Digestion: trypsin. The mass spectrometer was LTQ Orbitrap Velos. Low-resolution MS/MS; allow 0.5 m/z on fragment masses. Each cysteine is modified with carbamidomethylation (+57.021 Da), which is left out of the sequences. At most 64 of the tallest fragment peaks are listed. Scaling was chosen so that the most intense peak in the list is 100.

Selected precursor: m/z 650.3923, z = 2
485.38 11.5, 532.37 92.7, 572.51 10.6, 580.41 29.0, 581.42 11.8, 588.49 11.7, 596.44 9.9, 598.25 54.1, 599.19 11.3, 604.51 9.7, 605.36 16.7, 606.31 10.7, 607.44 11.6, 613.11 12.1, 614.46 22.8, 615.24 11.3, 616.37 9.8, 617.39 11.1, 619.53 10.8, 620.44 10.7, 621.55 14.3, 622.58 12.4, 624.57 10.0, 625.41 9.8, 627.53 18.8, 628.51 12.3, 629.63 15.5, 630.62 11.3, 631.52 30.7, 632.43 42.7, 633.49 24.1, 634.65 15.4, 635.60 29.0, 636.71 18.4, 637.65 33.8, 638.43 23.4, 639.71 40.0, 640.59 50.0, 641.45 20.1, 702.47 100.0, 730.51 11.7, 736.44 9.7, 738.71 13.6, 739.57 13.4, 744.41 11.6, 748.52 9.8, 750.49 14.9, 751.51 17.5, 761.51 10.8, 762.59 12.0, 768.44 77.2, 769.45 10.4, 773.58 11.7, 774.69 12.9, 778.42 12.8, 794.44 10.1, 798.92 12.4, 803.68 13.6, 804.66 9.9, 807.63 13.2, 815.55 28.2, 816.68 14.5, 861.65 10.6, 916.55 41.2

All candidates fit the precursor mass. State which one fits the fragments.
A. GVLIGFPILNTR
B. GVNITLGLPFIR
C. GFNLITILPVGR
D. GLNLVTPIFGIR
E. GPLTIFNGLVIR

Select B (GVNITLGLPFIR). In terms of matched b and y ions, the counts are 3 for A, 9 for B, 1 for C, 5 for D and 2 for E.

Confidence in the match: 99%
Peak labels: {"y4": 532.37, "b6": 598.25, "b6 isotope": 599.19, "y6": 702.47, "b8-H2O": 750.49, "b8": 768.44, "b8 isotope": 769.45, "y7": 815.55, "y7 isotope": 816.68, "y8": 916.55}